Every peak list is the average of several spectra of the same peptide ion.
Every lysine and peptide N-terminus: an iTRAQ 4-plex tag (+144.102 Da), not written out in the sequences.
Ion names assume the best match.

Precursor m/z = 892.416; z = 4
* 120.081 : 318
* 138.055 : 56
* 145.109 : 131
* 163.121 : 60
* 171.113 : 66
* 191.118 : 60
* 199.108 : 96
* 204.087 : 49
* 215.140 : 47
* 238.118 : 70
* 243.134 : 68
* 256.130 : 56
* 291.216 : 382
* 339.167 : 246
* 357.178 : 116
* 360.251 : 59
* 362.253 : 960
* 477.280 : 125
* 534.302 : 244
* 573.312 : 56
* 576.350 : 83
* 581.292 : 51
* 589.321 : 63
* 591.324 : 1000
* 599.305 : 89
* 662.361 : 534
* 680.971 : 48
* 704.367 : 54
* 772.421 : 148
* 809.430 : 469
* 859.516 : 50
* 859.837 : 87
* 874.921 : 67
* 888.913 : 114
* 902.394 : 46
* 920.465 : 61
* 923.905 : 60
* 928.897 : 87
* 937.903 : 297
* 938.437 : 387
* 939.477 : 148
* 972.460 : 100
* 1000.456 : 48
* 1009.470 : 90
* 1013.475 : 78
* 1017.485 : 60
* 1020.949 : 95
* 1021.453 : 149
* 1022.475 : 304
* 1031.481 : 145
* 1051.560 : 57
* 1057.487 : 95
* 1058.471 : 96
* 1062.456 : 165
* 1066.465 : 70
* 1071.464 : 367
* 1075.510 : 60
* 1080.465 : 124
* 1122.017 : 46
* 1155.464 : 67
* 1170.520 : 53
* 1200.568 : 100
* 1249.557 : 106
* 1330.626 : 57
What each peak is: y1 at 291.216 | y2 at 362.253 | y3 at 477.280 | y4 at 534.302 | y5 at 591.324 | y6 at 662.361 | y7 at 809.430 | y9 at 1051.560 | y13++ at 704.367 | b8 at 1075.510 | b14++ at 937.903 | b17++ at 1080.465 | y5-H2O at 573.312 | y8-H2O at 920.465 | b8-H2O at 1057.487 | b8-NH3 at 1058.471 | b14-H3PO4++ at 888.913 | b14-H2O++ at 928.897 | b16-H2O++ at 1020.949 | b17-H3PO4++ at 1031.481 | b17-H2O++ at 1071.464 | b19-H2O++ at 1170.520 | b21-H2O++ at 1249.557 | b23-H3PO4++ at 1330.626 | internal TP-CO at 171.113 | internal TP at 199.108 | internal TL at 215.140 | internal APS-H2O at 238.118 | internal LE at 243.134 | internal APS at 256.130 | internal APST at 357.178 | internal PTGTLE at 599.305 | F immonium at 120.081 | cleaved tag at 145.109 | b16-H2O++ M+1 at 1021.453
Assignment: HRSNSFSDEREFS[+79.9663]APSTPTGTLEFAGGDAK (0.55); HRSNS[+79.9663]FSDEREFSAPSTPTGTLEFAGGDAK (0.15); HRSNSFS[+79.9663]DEREFSAPSTPTGTLEFAGGDAK (0.15); HRS[+79.9663]NSFSDEREFSAPSTPTGTLEFAGGDAK (0.05)
Localization is not certain.

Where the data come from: The material is from Mus musculus. Which fragmentation method? HCD.